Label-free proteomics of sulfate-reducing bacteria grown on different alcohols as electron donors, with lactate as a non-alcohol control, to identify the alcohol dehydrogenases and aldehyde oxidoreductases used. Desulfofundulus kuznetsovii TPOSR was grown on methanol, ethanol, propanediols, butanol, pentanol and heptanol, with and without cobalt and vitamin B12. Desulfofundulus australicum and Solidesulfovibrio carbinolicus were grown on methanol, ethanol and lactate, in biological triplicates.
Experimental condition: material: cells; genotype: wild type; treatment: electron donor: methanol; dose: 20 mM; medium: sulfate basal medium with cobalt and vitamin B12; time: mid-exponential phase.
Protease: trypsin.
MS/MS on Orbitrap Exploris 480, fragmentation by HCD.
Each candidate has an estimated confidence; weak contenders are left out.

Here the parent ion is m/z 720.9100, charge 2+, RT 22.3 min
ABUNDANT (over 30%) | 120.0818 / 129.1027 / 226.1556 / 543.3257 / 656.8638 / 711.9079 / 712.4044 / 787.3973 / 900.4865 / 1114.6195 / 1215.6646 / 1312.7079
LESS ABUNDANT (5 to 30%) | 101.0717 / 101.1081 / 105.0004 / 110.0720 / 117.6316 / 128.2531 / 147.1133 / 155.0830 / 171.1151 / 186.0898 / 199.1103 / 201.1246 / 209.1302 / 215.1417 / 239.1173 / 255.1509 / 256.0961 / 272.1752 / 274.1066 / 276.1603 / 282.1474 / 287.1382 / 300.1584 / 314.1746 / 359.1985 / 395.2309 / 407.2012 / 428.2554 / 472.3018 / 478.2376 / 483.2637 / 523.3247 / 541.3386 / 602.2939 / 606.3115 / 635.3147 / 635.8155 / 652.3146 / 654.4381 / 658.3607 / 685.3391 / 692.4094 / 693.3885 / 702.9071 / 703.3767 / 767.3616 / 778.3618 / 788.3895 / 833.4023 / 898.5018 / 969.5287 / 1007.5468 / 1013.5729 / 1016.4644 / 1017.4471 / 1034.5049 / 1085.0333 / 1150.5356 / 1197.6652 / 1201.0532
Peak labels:
m/z 272.1752: y(2) +PR
m/z 543.3257: y(5) +ATV
m/z 658.3607: y(6) +D
m/z 787.3973: y(7) +E
m/z 900.4865: y(8) +L
m/z 1013.5729: y(9) +I
m/z 1114.6195: y(10) +T
m/z 1215.6646: y(11) +T
m/z 1312.7079: y(12) +P
m/z 656.8638: y(12)++
m/z 226.1556: b(2) +KP
m/z 428.2554: b(4) +TT
m/z 541.3386: b(5) +I
m/z 898.5018: b(8) +LED
m/z 969.5287: b(9) +A
m/z 255.1509: y(2)-NH3
m/z 1197.6652: y(11)-H2O
m/z 209.1302: b(2)-NH3
m/z 523.3247: b(5)-H2O
m/z 101.1081: a(1)
m/z 711.9079: prec-H2O++
m/z 712.4044: prec-NH3++
m/z 171.1151: int. PT-CO
m/z 199.1103: int. PT
m/z 201.1246: int. TV
m/z 215.1417: int. TI
m/z 282.1474: int. PTT-H2O
m/z 300.1584: int. PTT
Call: KPTTILEDATVPR
Estimated probability: 99%
Lower-ranked matches: none in contention
Precursor error: +4.9 ppm
Intensity explained: 57%
Backbone bonds with an ion: 10 of 12
Precursor neutral mass: 1439.805 Da